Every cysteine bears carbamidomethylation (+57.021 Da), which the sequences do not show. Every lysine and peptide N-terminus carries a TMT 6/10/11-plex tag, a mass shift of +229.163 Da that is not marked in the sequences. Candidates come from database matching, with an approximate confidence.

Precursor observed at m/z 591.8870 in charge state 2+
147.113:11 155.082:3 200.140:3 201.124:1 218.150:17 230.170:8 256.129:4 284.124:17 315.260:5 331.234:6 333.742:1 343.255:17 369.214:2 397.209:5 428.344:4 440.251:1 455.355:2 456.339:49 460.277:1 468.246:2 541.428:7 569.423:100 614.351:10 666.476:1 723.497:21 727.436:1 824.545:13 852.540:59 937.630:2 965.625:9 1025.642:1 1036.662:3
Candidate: LLIPRWR, probability 98%
PTMs: only the fixed ones
Monoisotopic mass: 1181.7600 Da
Error: -0.5 ppm
Bonds covered: 4 of 6
Protein: Putative uncharacterized protein encoded by LINC00479 (LINC00479, Q96M42)
Protein positions: 36-42
Peak labels: 230.170 is tag ion, 315.260 is a1, 343.255 is b1, 428.344 is a2, 456.339 is b2, 541.428 is a3, 569.423 is b3, 614.351 is y4, 666.476 is b4, 727.436 is y5

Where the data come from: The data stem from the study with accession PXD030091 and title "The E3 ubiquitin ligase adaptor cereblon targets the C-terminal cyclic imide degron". The study's record names Homo sapiens and Bos taurus. Sample details: strain: HEK293T; material: cells. Proteins were cut into peptides with trypsin. These are HCD spectra acquired on Orbitrap Fusion Lumos.